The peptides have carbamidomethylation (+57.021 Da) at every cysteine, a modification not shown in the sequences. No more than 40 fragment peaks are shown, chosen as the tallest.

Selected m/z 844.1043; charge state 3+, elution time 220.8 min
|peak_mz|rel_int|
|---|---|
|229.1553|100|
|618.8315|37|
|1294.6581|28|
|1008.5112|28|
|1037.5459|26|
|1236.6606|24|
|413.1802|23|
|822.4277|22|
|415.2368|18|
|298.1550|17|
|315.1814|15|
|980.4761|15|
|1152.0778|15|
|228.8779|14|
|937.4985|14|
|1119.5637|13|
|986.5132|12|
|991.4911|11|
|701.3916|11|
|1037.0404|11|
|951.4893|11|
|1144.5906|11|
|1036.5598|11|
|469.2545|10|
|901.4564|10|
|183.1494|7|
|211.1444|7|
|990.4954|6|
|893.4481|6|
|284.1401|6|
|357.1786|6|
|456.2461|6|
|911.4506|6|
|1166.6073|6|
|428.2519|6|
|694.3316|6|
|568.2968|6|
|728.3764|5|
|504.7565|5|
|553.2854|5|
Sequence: WKPWEPLVEEPPANQWKWPI, probability 90%
Modified residues: none
Chemical formula: C125H172N28O29
Theoretical neutral mass: 2529.2845 Da
Precursor mass error: +2.6 ppm
Bonds covered: 7 of 19
Peak labels: y2-H2O+ (211.1444), y2+ (229.1553), PW internal (284.1401), b2-NH3+ (298.1550), b2+ (315.1814), y3+ (415.2368), b7++ (469.2545), y10++ (618.8315), PPANQW internal (694.3316), b15++ (901.4564), b7+ (937.4985), b8+ (1036.5598), y10+ (1236.6606), b10+ (1294.6581)

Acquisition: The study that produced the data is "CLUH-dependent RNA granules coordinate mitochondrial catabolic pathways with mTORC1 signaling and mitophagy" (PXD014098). The analysed material came from Mus musculus. Sample conditions: material: primary hepatocytes; genotype: liver-specific Cluh knockout. Protein cleavage by trypsin. Which instrument and fragmentation? Q Exactive and HCD.